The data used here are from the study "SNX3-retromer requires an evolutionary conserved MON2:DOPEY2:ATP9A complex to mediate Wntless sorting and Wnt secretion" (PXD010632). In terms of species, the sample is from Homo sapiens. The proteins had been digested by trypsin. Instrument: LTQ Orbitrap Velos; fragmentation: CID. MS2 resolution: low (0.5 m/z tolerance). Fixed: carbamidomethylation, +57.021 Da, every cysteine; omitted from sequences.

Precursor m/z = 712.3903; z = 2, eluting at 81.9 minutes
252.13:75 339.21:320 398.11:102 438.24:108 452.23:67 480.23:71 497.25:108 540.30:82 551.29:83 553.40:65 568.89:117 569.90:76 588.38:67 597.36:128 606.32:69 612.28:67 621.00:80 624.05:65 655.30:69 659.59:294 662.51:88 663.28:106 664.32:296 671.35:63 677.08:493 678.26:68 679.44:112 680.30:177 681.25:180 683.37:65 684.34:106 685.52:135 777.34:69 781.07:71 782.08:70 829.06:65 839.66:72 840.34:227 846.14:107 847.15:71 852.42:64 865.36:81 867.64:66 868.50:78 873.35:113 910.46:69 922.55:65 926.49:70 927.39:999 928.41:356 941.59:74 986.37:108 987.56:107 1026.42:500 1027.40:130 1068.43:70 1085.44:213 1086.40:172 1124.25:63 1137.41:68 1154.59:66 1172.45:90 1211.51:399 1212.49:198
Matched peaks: 927.39 is y8, 1026.42 is y9, 1211.51 is y11, 928.41 is y8 M+1, 339.21 is y3, 840.34 is y7, 1085.44 is b10, 1212.49 is y11 M+1, 680.30 is y6, 1086.40 is b10 M+1, 1027.40 is y9 M+1, 597.36 is y11-H2O^2+, 568.89 is y10-H2O^2+, 873.35 is b8, 497.25 is b5, 986.37 is b9, 438.24 is y4, 663.28 is y6-NH3 or y12^2+, 398.11 is b4, 1172.45 is b11, 551.29 is y5, 480.23 is b5-NH3, 1068.43 is b10-NH3, 606.32 is y11^2+, 1137.41 is y10-NH3
Proposed peptides: {"VLGQVSCELVSPK[Label:13C(6)15N(2)]": "near certain, 99%"}
Chemical formula: C55[13C]6H106N14[15N]2O20S | Calculated mass: 1422.7632 Da | Error: +2.0 ppm | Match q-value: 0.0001 | From protein: Exosome complex component RRP45 (EXOSC9, Q06265) | Neutral mass: 1422.766 Da | Order not shown by the fragments: V1-L2, G3-Q4, P12-K13